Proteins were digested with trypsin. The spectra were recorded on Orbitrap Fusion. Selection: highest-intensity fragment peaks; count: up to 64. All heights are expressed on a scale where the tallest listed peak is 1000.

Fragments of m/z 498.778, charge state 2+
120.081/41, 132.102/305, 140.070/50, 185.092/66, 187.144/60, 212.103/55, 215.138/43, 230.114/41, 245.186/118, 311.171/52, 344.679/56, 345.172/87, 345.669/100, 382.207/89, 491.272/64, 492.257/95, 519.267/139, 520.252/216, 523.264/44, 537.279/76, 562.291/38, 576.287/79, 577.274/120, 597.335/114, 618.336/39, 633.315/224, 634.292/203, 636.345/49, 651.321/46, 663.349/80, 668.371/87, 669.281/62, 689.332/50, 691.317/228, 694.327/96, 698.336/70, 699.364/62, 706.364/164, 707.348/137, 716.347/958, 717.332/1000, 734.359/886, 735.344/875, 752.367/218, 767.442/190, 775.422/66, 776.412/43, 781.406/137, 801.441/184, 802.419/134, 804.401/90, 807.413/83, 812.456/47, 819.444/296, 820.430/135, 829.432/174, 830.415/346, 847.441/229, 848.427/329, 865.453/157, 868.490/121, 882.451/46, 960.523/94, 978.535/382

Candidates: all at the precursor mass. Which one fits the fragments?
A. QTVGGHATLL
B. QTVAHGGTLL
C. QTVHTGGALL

Which one? B, QTVAHGGTLL. Matched b and y fragment ions: 9 for A, 11 for B and 8 for C.

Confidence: 99%
Identified fragments:
  132.102 y1
  245.186 y2
  597.335 y6
  668.371 y7
  767.442 y8
  868.490 y9
  230.114 b2
  537.279 b5
  651.321 b7
  752.367 b8
  865.453 b9
  212.103 b2-H2O
  311.171 b3-H2O
  382.207 b4-H2O
  519.267 b5-H2O
  520.252 b5-NH3
  576.287 b6-H2O
  577.274 b6-NH3
  633.315 b7-H2O
  634.292 b7-NH3
  734.359 b8-H2O
  735.344 b8-NH3
  847.441 b9-H2O
  848.427 b9-NH3
  187.144 internal TL-CO
  215.138 internal TL